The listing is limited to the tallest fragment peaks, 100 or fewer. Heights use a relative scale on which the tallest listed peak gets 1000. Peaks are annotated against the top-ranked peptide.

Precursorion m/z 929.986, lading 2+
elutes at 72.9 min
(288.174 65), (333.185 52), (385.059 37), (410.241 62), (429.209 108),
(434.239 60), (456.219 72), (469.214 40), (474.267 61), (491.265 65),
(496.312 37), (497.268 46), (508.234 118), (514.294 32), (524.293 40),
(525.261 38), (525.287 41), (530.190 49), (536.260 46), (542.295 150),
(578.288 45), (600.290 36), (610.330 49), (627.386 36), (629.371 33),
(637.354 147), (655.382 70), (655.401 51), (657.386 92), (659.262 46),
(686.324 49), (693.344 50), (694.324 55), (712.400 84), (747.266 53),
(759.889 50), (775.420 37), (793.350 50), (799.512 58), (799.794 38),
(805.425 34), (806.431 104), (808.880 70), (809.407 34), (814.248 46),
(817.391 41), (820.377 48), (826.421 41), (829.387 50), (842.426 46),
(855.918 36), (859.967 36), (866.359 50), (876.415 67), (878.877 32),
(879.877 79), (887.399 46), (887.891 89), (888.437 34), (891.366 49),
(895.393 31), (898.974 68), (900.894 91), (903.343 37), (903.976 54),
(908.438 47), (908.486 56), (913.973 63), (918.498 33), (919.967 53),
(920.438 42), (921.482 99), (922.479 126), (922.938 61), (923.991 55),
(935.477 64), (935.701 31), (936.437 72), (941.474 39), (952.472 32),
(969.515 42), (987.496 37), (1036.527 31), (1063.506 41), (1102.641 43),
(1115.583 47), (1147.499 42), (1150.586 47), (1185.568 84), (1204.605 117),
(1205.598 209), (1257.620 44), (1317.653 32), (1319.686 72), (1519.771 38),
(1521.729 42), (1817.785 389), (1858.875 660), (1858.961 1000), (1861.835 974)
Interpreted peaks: b(5) 542.295 | y(11) 1204.605 | precursor-NH3++ 921.482 | b(7) 712.400 | b(6) 655.382 | y(4) 491.265 | b(4)-H2O 410.241 | y(3) 434.239 | y(14)++ 759.889 | y(5) 578.288 | b(5)-H2O 524.293 | b(9) 941.474 | b(5)-NH3 525.261 | a(6) 627.386 | y(7) 805.425 | b(8)-NH3 809.407 | y(8) 918.498 | b(10)-H2O 1036.527
Matches:
  LINSNIGNDILNSGTWK (confidence 0.90)
Modifications: none
Formula: C81H131N23O27
Calculated mass: 1857.9585 Da
Matched intensity: 13%
Backbone bonds with an ion: 9 of 16
Residues the ladder does not order: L1-N3, S4-N5, N8-D9, L11-N12, T15-K17

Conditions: The sample analysed here came from Flavobacterium johnsoniae. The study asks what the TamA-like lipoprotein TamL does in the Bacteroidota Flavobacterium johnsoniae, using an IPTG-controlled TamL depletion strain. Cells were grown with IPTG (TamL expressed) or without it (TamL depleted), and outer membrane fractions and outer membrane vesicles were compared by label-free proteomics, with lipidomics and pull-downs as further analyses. Cleavage enzyme: trypsin. Recorded on timsTOF Pro.